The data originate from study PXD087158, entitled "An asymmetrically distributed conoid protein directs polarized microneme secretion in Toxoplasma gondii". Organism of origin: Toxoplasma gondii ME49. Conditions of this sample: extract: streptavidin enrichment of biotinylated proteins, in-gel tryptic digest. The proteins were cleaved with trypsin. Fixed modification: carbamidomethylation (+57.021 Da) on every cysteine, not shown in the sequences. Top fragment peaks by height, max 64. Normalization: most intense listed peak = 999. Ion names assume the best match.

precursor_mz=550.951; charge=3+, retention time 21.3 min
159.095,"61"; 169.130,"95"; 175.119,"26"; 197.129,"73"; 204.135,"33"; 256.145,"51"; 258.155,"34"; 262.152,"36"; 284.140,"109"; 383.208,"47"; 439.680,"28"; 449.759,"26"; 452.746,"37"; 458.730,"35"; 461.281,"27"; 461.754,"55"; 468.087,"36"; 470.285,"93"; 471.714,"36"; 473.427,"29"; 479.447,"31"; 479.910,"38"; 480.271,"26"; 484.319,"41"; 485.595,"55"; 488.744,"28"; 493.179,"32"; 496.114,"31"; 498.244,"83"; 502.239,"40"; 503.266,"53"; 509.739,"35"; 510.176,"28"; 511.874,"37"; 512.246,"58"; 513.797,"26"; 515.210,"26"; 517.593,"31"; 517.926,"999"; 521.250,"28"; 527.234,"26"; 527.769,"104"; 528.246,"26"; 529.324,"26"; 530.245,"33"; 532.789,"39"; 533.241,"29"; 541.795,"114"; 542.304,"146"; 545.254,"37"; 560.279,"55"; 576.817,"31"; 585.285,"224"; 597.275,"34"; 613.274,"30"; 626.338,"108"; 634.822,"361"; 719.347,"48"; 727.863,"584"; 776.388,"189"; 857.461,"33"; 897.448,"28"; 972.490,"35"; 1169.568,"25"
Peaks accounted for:
175.12  y1 +R
262.15  y2 +S
626.34  y5 +QHV
527.77  y9++
1169.57  y10 +D
585.29  y10++
634.82  y11++ +V
727.86  y12++ +W
776.39  y13++ +P
517.93  y13+++
197.13  b2 +VP
383.21  b3 +W
480.27  y4-H2O
719.35  y12-NH3++
256.15  int. PW-CO
284.14  int. PW
159.10  immonium W
Candidate: VPWVDDQGKQHVSR
How sure: confident
Modified residues: none
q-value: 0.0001
Protein: glutamate dehydrogenase (NADP(+)) (TGME49_293180, A0A125YZM4)
Protein's organism: Toxoplasma gondii